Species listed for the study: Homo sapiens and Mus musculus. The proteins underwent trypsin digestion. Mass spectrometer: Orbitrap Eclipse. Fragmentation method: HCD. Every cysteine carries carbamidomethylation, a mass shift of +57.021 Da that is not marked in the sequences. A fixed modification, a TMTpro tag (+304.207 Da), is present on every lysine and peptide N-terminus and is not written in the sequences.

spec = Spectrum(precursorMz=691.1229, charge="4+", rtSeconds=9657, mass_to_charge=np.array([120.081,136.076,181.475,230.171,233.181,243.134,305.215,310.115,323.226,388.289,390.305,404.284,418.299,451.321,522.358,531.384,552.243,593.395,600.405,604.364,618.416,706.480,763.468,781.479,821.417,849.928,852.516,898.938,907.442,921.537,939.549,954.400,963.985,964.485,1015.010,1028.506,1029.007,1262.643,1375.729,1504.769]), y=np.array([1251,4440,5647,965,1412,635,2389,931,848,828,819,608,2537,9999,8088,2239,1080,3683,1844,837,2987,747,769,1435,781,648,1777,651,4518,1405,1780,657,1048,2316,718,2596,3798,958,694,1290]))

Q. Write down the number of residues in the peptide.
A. The peptide has 19 residues.

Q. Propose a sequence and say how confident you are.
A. LLSYASYCIEHGDLELAAK
Est. probability: 0.99

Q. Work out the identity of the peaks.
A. 136.076 Imm-Y, 243.134 int(IE), 305.215 whole tag, 310.115 int(HGD), 390.305 a1, 418.299 b1, 451.321 y1, 522.358 y2, 531.384 b2, 593.395 y3, 600.405 b3-H2O, 618.416 b3, 706.480 y4, 763.468 b4-H2O, 781.479 b4, 821.417 b11^2, 849.928 b12^2, 852.516 b5, 907.442 b13^2, 921.537 b6-H2O, 939.549 b6, 963.985 b14^2, 964.485 b14^2 iso1, 1028.506 b15^2, 1029.007 b15^2 iso1, 1262.643 b8, 1375.729 b9, 1504.769 b10

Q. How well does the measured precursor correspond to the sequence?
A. The mass error is -1.0 ppm, as the calculated m/z is 691.1236.